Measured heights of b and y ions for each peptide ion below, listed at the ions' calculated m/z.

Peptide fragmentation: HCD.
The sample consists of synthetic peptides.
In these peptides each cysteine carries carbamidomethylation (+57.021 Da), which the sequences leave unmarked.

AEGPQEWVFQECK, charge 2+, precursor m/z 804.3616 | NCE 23
147.113 6 y1
258.108 2 b3
307.143 17 y2
355.161 4 b4
436.186 17 y3
483.220 8 b5
564.245 21 y4
612.262 13 b6
675.811 43 y10 2+
704.322 100 y11 2+
711.313 49 y5
768.843 6 y12 2+
798.342 11 b7
810.381 32 y6
897.410 18 b8
996.461 39 y7
1044.479 7 b9
1125.503 19 y8
1172.537 5 b10
1253.562 3 y9
1301.580 5 b11
1350.615 2 y10
1407.636 7 y11
1461.610 2 b12

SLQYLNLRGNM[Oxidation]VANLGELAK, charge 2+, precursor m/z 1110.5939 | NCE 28
147.113 42 y1
218.150 73 y2
329.182 43 b3
331.234 90 y3
460.277 29 y4
492.245 38 b4
517.298 100 y5
605.329 16 b5
630.382 47 y6
744.425 40 y7
795.906 16 b14 2+
815.462 45 y8
832.456 9 b7
852.448 61 b15 2+
880.959 17 b16 2+
945.481 88 b17 2+
946.507 17 y17 2+
988.557 47 b8
1002.023 18 b18 2+
1010.536 18 y18 2+
1037.541 35 b19 2+
1159.622 13 b10
1232.630 18 y12
1306.657 18 b11
1388.731 10 y13
1405.726 35 b12
1476.763 16 b13

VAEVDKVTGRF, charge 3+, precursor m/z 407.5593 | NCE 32
166.086 3 y1
171.113 21 b2
300.155 9 b3
322.187 1 y2
354.214 18 y6 2+
379.209 19 y3
411.727 18 y7 2+
461.261 22 y8 2+
480.257 100 y4
525.783 21 y9 2+
561.301 51 y10 2+
579.325 94 y5
642.346 5 b6
707.420 41 y6
822.447 58 y7
921.515 17 y8

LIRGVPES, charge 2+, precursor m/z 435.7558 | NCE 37
106.050 38 y1
227.175 4 b2
235.092 2 y2
270.187 2 b5 2+
318.713 5 b6 2+
332.145 12 y3
383.277 16 b3
440.298 36 b4
539.366 100 b5
636.419 2 b6
644.336 6 y6
757.420 2 y7
765.462 17 b7

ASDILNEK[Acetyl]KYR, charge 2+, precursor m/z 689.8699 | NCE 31
159.076 6 b2
175.119 14 y1
274.103 62 b3
338.182 15 y2
387.187 25 b4
440.238 10 y6 2+
466.277 9 y3
496.780 30 y7 2+
500.271 5 b5
553.322 29 y8 2+
610.835 22 y9 2+
614.314 1 b6
636.383 19 y4
654.351 17 y10 2+
743.357 3 b7
765.425 22 y5
879.468 100 y6
992.552 94 y7
1105.636 10 y8
1220.663 12 y9
1307.695 1 y10

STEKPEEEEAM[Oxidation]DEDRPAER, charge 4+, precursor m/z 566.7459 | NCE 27
175.119 7 y1
189.087 54 b2
314.680 10 y5 2+
372.193 12 y6 2+
378.833 6 y9 3+
401.185 6 b7 2+
402.512 19 y10 3+
436.715 17 y7 2+
465.706 8 b8 2+
472.251 3 y4
494.228 30 y8 2+
530.227 14 b9 2+
567.746 66 y9 2+
603.264 99 y10 2+
606.920 34 y15 3+
649.618 35 y16 3+
667.786 81 y11 2+
672.320 17 b6
692.632 100 y17 3+
726.315 41 y18 3+
732.307 38 y12 2+
796.828 12 y13 2+
801.362 20 b7
861.350 3 y14 2+
909.876 76 y15 2+
930.405 17 b8
1059.448 5 b9